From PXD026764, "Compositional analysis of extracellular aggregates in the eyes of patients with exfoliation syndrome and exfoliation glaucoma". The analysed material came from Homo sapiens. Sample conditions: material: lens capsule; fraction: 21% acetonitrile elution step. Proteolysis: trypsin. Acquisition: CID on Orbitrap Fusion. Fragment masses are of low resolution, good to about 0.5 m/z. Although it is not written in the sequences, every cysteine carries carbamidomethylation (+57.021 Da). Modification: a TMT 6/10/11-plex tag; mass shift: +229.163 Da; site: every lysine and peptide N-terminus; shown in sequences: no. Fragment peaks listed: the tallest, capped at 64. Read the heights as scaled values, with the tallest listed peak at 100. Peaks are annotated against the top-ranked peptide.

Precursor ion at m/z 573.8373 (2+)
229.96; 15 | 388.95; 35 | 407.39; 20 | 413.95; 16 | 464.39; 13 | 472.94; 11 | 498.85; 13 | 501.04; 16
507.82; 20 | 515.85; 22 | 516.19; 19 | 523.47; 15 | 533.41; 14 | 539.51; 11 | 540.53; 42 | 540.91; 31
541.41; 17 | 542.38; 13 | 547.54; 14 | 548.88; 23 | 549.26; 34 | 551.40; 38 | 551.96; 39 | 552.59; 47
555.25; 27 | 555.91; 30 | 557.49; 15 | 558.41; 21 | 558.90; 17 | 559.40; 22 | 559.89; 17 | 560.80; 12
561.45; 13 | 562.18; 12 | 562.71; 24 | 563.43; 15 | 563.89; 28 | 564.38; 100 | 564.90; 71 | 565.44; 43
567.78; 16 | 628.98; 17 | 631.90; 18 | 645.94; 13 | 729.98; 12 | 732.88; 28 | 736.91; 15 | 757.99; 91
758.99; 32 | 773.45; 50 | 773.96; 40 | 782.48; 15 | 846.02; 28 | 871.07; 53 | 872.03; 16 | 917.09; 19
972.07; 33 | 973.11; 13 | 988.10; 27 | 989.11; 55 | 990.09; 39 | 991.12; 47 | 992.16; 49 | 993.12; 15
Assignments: y3 at 388.95 | b2 at 413.95 | a3 at 472.94 | b3 at 501.04 | prec-H2O 2+ at 564.38 | b4 at 628.98 | y5 at 645.94 | y6 at 732.88 | b5 at 757.99 | b5 isotope at 758.99 | y7 at 846.02 | b6 at 871.07 | b6 isotope at 872.03 | b7 at 972.07 | b7 isotope at 973.11
Top hit: ALSQEITR
How sure: 95%
Mods: only the fixed ones; Chemical formula: C46[13C]4H88N13[15N]O16; Calculated mass: 1145.6607 Da; Bonds covered: 7 of 7; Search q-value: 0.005; Source protein: Cytokine-like protein 1 (CYTL1, Q9NRR1); Species: Homo sapiens; Neutral mass: 1145.660 Da; Order taken from the database: none